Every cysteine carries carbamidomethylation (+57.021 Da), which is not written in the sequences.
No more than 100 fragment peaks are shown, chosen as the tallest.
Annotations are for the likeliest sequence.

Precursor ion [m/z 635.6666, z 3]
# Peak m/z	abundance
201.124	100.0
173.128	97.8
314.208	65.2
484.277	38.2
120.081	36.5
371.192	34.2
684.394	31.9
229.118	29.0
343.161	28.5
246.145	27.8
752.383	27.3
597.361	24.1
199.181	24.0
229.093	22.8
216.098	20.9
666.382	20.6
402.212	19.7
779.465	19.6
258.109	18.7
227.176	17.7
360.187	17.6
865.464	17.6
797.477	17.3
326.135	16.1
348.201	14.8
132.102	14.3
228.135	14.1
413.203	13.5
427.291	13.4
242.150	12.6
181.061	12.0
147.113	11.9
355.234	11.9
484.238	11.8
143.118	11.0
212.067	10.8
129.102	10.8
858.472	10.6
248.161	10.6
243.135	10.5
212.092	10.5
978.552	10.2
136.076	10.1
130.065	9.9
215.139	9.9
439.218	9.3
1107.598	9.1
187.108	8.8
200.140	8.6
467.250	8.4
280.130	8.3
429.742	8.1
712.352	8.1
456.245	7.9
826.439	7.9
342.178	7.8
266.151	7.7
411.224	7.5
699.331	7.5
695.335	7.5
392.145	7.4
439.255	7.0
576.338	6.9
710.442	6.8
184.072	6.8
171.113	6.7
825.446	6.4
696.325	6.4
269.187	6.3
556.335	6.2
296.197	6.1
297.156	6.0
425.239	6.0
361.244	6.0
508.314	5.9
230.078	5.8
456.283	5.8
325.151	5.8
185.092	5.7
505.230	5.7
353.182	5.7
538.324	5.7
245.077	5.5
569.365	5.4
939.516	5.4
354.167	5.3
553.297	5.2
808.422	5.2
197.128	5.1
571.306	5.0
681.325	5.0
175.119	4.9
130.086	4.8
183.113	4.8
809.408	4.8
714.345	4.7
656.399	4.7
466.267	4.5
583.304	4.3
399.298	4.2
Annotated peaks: {"y1 +K": 147.113, "y2 +T": 248.161, "y3 +L": 361.244, "y4 +F": 508.314, "y6 +DE": 752.383, "y7 +L": 865.464, "y8 +L": 978.552, "y9 +E": 1107.598, "b2 +SQ": 216.098, "b7": 699.331, "y1-H2O": 129.102, "y1-NH3": 130.086, "y4-NH3++": 246.145, "b7-H2O": 681.325, "imm(F)": 120.081}
Proposed sequence: SQPSVEAVELLDEFLTK [90%]
Chemical formula: C85H137N19O30 | Calculated monoisotopic mass: 1903.9779 Da | Bonds covered: 10 of 16 | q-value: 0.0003 | Measured neutral mass: 1903.978 Da | Stretches of unproven order: S1-Q2, P3-A7, D12-E13

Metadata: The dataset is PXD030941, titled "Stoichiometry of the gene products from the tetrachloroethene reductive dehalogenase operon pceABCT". Sample organism: Dehalobacter restrictus. Sonication lysis, ultracentrifugation into soluble and membrane fractions, RapiGest, reduction/alkylation, Trypsin/LysC digestion, C18 stage tip; nanoLC C18 150 min gradient on Orbitrap Exploris 480, DDA top10 HCD. Digestion protease: trypsin. Instrument: Orbitrap Exploris 480 (fragmentation by HCD).